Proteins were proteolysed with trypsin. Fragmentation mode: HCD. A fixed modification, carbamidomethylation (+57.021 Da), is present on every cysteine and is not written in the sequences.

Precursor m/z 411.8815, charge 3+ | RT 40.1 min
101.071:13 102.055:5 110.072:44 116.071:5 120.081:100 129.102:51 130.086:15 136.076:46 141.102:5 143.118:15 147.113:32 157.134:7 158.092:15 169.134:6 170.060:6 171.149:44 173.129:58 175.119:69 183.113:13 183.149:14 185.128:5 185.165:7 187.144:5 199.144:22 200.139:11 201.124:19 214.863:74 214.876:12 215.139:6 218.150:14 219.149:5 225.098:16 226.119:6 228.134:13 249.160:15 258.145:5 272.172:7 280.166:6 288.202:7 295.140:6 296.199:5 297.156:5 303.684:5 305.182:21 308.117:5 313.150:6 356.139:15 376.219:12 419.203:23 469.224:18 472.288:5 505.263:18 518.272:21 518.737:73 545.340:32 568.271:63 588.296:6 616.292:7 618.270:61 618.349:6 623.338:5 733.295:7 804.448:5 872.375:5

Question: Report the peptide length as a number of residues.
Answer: Residues: 11.

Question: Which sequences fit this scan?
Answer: HSMLFIEASAK (99%)

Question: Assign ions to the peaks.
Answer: 147.113: y1, 218.150: y2, 305.182: y3, 376.219: y4, 505.263: y5, 618.349: y6, 225.098: b2, 356.139: b3, 469.224: b4, 616.292: b5, 129.102: y1-H2O, 130.086: y1-NH3, 200.139: y2-H2O, 201.124: y2-NH3, 588.296: a5, 102.055: immonium E, 110.072: immonium H, 120.081: immonium F

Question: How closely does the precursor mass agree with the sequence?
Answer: m/z (calc) = 411.8814; error = +0.3 ppm.

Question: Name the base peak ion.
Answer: The signal at m/z 120.081 corresponds to immonium F, namely the immonium ion of phenylalanine.

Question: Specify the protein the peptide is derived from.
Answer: Ras-related protein Rab-18-B (rab18b, Q6DHC1, Danio rerio), residues 143 to 153; number of other genes with the same peptide: 1.